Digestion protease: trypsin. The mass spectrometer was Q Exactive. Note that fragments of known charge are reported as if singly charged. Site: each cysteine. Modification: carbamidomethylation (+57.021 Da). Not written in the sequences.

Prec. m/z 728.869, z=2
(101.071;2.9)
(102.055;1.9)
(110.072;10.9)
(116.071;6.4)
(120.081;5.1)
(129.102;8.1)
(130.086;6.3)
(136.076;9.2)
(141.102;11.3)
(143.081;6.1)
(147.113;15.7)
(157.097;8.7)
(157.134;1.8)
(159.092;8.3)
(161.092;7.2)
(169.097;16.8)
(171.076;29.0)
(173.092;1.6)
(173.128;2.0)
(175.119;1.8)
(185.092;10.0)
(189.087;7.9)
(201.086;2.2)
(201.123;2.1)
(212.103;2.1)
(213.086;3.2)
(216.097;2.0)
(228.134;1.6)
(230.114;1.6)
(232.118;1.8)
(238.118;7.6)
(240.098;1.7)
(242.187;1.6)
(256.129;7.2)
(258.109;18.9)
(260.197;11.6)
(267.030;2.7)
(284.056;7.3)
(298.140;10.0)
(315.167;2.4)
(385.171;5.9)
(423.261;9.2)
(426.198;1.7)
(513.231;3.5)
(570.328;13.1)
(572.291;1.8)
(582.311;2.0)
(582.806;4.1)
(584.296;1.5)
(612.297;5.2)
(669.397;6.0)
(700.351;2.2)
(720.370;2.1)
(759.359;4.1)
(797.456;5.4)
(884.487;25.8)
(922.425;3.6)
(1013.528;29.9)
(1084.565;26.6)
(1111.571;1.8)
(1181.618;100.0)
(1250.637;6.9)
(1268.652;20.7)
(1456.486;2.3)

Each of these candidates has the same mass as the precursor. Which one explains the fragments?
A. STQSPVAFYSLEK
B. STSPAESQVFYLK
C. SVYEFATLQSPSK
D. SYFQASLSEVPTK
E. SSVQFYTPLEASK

Candidate B. b and y ions matched: 3 for A, 12 for B, 1 for C, 1 for D and 1 for E.

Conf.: 99%
Annotated peaks: Q immonium at 101.071 | E immonium at 102.055 | F immonium at 120.081 | y1-18 at 129.102 | y1-17 at 130.086 | Y immonium at 136.076 | int(PA-28) at 141.102 | y1 at 147.113 | int(SP-28) at 157.097 | a2 at 161.092 | int(PA) at 169.097 | b2-18 at 171.076 | int(AE-28) at 173.092 | int(SP) at 185.092 | b2 at 189.087 | int(AE) at 201.086 | int(SQ) at 216.097 | int(QV) at 228.134 | int(SPA-18) at 238.118 | y2-18 at 242.187 | int(SPA) at 256.129 | b3-18 at 258.109 | y2 at 260.197 | int(PAE) at 298.140 | int(SQV) at 315.167 | int(SPAE) at 385.171 | y3 at 423.261 | b5-18 at 426.198 | int(PAESQ) at 513.231 | y4 at 570.328 | y10-18(2+) at 582.311 | y10-17(2+) at 582.806 | int(PAESQV) at 612.297 | y5 at 669.397 | y6 at 797.456 | y7 at 884.487 | y8 at 1013.528 | y9 at 1084.565 | y10 at 1181.618 | y11-18 at 1250.637 | y11 at 1268.652